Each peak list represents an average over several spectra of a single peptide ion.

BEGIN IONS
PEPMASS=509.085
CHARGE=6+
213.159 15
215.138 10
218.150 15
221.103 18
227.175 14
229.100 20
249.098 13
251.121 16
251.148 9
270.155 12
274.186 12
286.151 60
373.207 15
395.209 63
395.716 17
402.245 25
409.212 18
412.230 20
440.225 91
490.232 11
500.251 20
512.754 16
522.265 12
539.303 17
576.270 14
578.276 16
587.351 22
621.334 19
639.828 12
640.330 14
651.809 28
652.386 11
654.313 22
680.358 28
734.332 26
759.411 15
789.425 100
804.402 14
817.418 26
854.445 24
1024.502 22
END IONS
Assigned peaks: y2+ +VR at 274.186 | y3+ +Q at 402.245 | y4+ +H at 539.303 | y4++ at 270.155 | y5+ +L at 652.386 | y7+ +SD at 854.445 | y9++ +C[Carbamidomethyl]H at 576.270 | y11++ +GV at 654.313 | y12++ +C[Carbamidomethyl] at 734.332 | b2+ +RE at 286.151 | b4+ +PG at 440.225 | a4+ at 412.230
Sequence: REPGPNDVKIEIAYC[Carbamidomethyl]GVC[Carbamidomethyl]HSDLHQVR (good, 90%)
Mods: carbamidomethylation on C15 and carbamidomethylation on C18; Molecular formula: C129H205N41O41S2; Monoisotopic mass: 3048.4658 Da; Matched intensity: 35%; Backbone bonds with an ion: 10 of 25; Taxon: Escherichia coli; Residues the ladder does not order: R1-E2, P3-G4, P5-Y14, G16-V17, C18-H19, S20-D21, V25-R26

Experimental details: The sample was taken from Escherichia coli. The fragments were produced by HCD.